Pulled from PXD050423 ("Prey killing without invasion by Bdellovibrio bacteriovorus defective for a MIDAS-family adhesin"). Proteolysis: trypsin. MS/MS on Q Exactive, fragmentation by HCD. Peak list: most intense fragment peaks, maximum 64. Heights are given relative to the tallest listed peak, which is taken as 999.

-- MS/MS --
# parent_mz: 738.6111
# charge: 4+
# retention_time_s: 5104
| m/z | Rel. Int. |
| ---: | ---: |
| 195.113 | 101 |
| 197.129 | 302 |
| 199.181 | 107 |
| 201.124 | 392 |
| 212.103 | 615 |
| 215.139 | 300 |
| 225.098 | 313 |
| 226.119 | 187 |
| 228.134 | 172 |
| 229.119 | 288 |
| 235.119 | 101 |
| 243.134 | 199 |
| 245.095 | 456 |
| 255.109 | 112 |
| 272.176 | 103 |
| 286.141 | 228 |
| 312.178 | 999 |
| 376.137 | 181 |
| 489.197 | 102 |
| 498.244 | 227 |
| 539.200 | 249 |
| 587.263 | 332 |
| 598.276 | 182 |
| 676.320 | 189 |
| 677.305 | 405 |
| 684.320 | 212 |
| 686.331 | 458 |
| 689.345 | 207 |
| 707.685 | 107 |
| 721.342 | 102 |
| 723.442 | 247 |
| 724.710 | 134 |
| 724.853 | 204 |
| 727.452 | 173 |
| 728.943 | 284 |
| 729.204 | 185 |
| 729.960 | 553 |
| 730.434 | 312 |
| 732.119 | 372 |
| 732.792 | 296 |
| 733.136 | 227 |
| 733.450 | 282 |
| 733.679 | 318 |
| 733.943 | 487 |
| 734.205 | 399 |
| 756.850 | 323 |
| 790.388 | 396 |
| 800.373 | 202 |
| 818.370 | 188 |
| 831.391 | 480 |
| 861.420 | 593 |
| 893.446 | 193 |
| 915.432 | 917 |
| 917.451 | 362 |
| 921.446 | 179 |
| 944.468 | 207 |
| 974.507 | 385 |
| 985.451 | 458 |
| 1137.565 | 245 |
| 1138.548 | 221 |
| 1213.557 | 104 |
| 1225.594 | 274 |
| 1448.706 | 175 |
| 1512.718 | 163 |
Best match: DRPM[Oxidation]AVNGQVEILPMM[Oxidation]YLALSYDHR (0.55) / DRPM[Oxidation]AVNGQVEILPM[Oxidation]MYLALSYDHR (0.45)
Positional isomers that this scan does not fully resolve.
Explained peaks, taking the likeliest candidate:
y2: 312.178
y7: 861.420
b6: 686.331
b9: 985.451
y5: 677.305
y6: 790.388
y8: 974.507
b5: 587.263
y12²⁺: 756.850
internal PMM[Oxidation]Y: 539.200
y9: 1137.565
y12-CH4SO²⁺: 724.853
b7: 800.373
b11-H2O²⁺: 598.276
internal PMM[Oxidation]: 376.137
y12-CH4SO: 1448.706
y12: 1512.718
b2-NH3: 255.109
b11: 1213.557